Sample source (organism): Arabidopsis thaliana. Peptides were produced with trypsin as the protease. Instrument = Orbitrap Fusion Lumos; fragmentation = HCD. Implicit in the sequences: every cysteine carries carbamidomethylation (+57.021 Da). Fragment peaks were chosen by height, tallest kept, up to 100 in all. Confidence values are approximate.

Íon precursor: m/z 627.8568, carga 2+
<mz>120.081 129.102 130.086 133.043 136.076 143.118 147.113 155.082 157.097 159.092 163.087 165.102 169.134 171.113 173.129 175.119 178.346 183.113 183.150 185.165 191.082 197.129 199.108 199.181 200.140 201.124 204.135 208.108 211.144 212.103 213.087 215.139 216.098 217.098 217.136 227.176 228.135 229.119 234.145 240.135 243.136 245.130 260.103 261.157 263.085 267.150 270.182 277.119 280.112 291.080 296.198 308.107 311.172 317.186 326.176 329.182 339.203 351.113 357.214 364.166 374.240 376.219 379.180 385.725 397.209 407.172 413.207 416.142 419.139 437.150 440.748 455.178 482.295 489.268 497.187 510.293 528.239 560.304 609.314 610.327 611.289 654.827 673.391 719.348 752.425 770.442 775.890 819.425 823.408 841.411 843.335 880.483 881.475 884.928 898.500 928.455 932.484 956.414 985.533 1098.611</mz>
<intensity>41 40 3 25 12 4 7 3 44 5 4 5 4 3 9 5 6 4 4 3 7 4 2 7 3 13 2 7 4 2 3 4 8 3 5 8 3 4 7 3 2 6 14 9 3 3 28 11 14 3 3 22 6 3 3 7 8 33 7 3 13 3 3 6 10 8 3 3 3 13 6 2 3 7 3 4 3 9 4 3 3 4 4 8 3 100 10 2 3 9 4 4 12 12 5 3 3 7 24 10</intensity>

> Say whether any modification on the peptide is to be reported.
Yes, it carries carbamylation on the N-terminus.

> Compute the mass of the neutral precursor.
Evaluating 2 × (m/z − 1.00728) gives 1253.699 Da.

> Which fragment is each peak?
147.113 y1 +K, 204.135 y2 +G, 261.157 y3 +G, 374.240 y4 +I, 489.268 y5 +D, 560.304 y6 +A, 673.391 y7 +L, 770.442 y8 +P, 385.725 y8²⁺, 898.500 y9 +Q, 985.533 y10 +S, 1098.611 y11 +L, 157.097 b1 +(+43.01)-I, 270.182 b2 +L, 357.214 b3 +S, 881.475 b8, 130.086 y1-NH3, 752.425 y8-H2O, 880.483 y9-H2O, 440.748 y9-H2O²⁺, 339.203 b3-H2O, 129.102 a1, 143.118 int IG-CO, 171.113 int IG, 173.129 int LS-CO, 183.113 int LS-H2O, 183.150 int PL-CO, 201.124 int LS, 211.144 int PL, 216.098 int SQ, 228.135 int IGG, 229.119 int DI, 311.172 int LSQ-H2O, 329.182 int LSQ, 397.209 int PLAD, 510.293 int PLADI

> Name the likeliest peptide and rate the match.
1) (+43.01)-ILSQPLADIGGK	probable, 90%